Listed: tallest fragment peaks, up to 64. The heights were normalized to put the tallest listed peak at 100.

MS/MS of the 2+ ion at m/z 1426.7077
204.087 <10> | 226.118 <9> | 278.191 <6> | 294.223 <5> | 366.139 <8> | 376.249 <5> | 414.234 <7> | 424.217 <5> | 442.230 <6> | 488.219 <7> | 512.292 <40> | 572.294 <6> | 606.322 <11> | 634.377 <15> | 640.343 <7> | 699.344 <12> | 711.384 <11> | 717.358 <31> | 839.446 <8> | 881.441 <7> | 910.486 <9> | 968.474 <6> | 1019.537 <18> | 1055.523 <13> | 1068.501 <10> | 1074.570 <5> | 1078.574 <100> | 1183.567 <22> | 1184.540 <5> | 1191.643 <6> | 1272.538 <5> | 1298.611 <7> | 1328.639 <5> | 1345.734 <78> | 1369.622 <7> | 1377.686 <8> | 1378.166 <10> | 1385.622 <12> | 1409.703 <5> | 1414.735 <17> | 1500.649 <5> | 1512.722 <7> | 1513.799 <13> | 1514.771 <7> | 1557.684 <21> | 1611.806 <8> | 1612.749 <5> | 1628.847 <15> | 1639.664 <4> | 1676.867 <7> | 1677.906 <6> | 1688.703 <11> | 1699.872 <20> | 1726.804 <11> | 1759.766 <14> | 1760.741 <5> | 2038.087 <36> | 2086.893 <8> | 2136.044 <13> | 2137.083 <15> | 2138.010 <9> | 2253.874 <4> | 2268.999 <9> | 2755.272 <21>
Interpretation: SPGSIFQPQLADVS(+79.97)PGLPAAQAQPSFR(+6.02)
Posterior probability: 99%
Chemical formula: C118[13C]6H193N34O41P; Calculated monoisotopic mass: 2851.4001 Da; Mass error: +0.2 ppm; Share of listed intensity explained: 59%; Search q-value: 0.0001; Species: Homo sapiens; Precursor neutral mass: 2851.401 Da
Annotation:
204.087 <10> unknown | 226.118 <9> QP internal | 278.191 <6> unknown | 294.223 <5> unknown | 366.139 <8> unknown | 376.249 <5> unknown | 414.234 <7> a5 | 424.217 <5> b5-H2O | 442.230 <6> b5 | 488.219 <7> unknown | 512.292 <40> y4 | 572.294 <6> unknown | 606.322 <11> unknown | 634.377 <15> unknown | 640.343 <7> y5 | 699.344 <12> b7-H2O | 711.384 <11> y6 | 717.358 <31> b7 | 839.446 <8> y7 | 881.441 <7> unknown | 910.486 <9> y8 | 968.474 <6> unknown | 1019.537 <18> y20-H3PO4++ | 1055.523 <13> unknown | 1068.501 <10> unknown | 1074.570 <5> unknown | 1078.574 <100> y10 | 1183.567 <22> unknown | 1184.540 <5> unknown | 1191.643 <6> y11 | 1272.538 <5> unknown | 1298.611 <7> unknown | 1328.639 <5> unknown | 1345.734 <78> y13 | 1369.622 <7> unknown | 1377.686 <8> unknown | 1378.166 <10> unknown | 1385.622 <12> unknown | 1409.703 <5> b14-H3PO4 | 1414.735 <17> y14-H3PO4 | 1500.649 <5> unknown | 1512.722 <7> y14 | 1513.799 <13> y15-H3PO4 | 1514.771 <7> unknown | 1557.684 <21> unknown | 1611.806 <8> y15 | 1612.749 <5> unknown | 1628.847 <15> y16-H3PO4 | 1639.664 <4> unknown | 1676.867 <7> b17-H3PO4 | 1677.906 <6> unknown | 1688.703 <11> unknown | 1699.872 <20> y17-H3PO4 | 1726.804 <11> y16 | 1759.766 <14> unknown | 1760.741 <5> unknown | 2038.087 <36> y20-H3PO4 | 2086.893 <8> unknown | 2136.044 <13> y20 | 2137.083 <15> unknown | 2138.010 <9> unknown | 2253.874 <4> unknown | 2268.999 <9> unknown | 2755.272 <21> unknown

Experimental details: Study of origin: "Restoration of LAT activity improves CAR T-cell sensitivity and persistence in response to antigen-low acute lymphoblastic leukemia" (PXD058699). The sample was taken from Homo sapiens. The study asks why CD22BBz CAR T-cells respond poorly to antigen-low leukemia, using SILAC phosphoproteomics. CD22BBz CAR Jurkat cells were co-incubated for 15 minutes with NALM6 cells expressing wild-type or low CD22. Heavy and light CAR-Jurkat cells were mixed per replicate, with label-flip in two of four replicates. The sample was digested using trypsin. Acquisition was done on Q Exactive HF-X. The peak lists were processed by MaxQuant, which moves fragments of known charge to their 1+ m/z.